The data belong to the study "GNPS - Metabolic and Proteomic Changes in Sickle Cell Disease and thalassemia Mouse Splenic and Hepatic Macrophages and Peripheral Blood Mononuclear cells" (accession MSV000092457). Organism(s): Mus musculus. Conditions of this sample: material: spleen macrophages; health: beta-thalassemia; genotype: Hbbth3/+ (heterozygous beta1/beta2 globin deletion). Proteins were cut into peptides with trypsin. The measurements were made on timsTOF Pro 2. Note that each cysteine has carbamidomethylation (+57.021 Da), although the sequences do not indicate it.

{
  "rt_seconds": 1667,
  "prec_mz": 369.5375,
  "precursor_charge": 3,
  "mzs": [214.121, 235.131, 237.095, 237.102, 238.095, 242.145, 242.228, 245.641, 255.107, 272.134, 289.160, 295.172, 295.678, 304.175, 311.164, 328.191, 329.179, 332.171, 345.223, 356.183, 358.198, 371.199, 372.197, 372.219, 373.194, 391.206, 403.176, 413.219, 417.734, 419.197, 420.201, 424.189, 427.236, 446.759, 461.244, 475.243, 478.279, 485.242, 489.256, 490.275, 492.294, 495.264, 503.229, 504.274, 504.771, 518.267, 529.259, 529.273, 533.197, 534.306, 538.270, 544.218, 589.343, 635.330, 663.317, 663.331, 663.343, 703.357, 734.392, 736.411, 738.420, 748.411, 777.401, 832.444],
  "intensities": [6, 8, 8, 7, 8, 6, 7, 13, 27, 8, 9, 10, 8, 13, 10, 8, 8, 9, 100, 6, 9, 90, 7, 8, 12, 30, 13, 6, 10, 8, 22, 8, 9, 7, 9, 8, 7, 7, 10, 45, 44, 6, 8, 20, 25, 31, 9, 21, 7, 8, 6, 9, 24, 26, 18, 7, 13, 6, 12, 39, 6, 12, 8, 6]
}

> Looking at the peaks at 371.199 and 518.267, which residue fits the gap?
Here the gap is 147.068, a match for phenylalanine (F) with its residue mass of 147.068.

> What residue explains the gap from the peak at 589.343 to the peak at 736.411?
The spacing comes out at 147.068. That corresponds to phenylalanine (F), residue mass 147.068.

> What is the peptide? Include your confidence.
VDRFPFLGR, confident

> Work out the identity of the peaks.
295.172 [y5++]; 328.191 [y3-NH3]; 345.223 [y3]; 371.199 [b3]; 373.194 [b6-NH3++]; 446.759 [y7++]; 490.275 [a4]; 492.294 [y4]; 495.264 [y8-H2O++]; 504.274 [y8++]; 504.771 [y8++ M+1]; 518.267 [b4]; 589.343 [y5]; 736.411 [y6]

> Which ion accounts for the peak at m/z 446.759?
The ion at m/z 446.759 is y7++, corresponding to the last 7 residues (RFPFLGR), charge 2+.

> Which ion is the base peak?
Ion y3 is the peak at m/z 345.223: the last 3 residues (LGR), charge 1+.

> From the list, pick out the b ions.
b3 and b4.

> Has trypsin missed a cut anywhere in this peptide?
1 left uncut: after R3.